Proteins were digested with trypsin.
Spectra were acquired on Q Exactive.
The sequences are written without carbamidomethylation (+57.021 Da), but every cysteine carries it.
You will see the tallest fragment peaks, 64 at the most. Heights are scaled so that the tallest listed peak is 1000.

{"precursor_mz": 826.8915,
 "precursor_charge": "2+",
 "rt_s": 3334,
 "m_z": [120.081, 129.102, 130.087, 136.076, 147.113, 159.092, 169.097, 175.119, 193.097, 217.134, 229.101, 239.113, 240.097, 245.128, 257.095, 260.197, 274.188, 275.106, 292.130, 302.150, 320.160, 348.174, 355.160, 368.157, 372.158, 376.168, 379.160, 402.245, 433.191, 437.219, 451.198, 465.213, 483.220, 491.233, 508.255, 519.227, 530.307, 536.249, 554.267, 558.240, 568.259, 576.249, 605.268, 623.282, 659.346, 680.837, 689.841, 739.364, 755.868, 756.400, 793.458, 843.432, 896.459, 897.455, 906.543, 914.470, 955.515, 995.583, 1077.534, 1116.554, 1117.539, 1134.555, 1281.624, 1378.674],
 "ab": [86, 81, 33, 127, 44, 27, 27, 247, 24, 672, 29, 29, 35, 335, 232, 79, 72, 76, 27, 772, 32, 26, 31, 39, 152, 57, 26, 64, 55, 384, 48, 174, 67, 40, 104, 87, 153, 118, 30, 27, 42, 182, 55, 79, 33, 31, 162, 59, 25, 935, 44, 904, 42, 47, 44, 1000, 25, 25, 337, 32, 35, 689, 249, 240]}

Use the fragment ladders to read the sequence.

The precursor m/z of 826.8915 at charge 2+ translates to a neutral mass of 1651.768 Da.

In the y series, reading runs from the C-terminus and begins at water plus a proton (19.018):
y1 175.119: +156.101 = R
y2 274.188: +99.069 = V
y3 402.245: +128.057 = Q
y4 530.307: +128.062 = Q
y5 659.346: +129.039 = E
y6 756.400: +97.054 = P
y7 843.432: +87.032 = S
y8 914.470: +71.038 = A
y9 1077.534: +163.064 = Y
y10 1134.555: +57.021 = G
y11 1281.624: +147.069 = F
y12 1378.674: +97.050 = P
Gap between the last y ion and the whole peptide (MH+): 274.10 = perhaps H + H

Take a proton (1.007) as the start and read the b series from the N-terminus:
b2 275.106: +274.099 = perhaps H + H
b3 372.158: +97.052 = P
b4 519.227: +147.069 = F
b5 576.249: +57.022 = G

Partial sequence: (274.099 Da)PFGYASPEQQVR.

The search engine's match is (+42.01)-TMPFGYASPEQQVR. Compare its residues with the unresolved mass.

- (+42.01)-TM: calculated 274.099, observed 274.099
The peptide's calculated mass is 1651.766 Da.

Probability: 99%
Peak labels: {"imm. F": 120.081, "imm. Y": 136.076, "y1": 175.119, "int PF-CO": 217.134, "int MP": 229.101, "int PF": 245.128, "b2-H2O": 257.095, "y2": 274.188, "b2": 275.106, "int GYA": 292.130, "int PFG": 302.150, "int PEQ": 355.160, "b3": 372.158, "int MPF": 376.168, "int GYAS": 379.160, "y3": 402.245, "int MPFG": 433.191, "int PFGY": 465.213, "int PEQQ": 483.220, "a4": 491.233, "b4": 519.227, "y4": 530.307, "int PFGYA": 536.249, "b5-H2O": 558.240, "b5": 576.249, "int PFGYAS": 623.282, "y5": 659.346, "y12-H2O^2": 680.837, "y12^2": 689.841, "y6": 756.400, "y7": 843.432, "y8-H2O": 896.459, "y8-H2O 13C": 897.455, "y8": 914.470, "y9": 1077.534, "y10": 1134.555, "y11": 1281.624, "y12": 1378.674}